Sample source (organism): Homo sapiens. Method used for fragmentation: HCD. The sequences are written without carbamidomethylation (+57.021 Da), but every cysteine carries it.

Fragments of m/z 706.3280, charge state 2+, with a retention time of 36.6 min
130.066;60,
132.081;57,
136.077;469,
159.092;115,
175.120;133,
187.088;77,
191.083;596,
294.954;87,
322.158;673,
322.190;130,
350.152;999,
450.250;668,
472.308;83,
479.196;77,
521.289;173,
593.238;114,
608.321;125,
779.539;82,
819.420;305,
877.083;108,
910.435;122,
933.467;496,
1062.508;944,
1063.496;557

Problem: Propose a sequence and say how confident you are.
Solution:
#1 YWENNPSAGAFR - 99%

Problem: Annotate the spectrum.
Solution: Y immonium (136.077), W immonium (159.092), y1+ (175.120), a2+ (322.158), y2+ (322.190), b2+ (350.152), y4+ (450.250), b3+ (479.196), y5+ (521.289), b4+ (593.238), y6+ (608.321), y8+ (819.420), y9+ (933.467), y10+ (1062.508)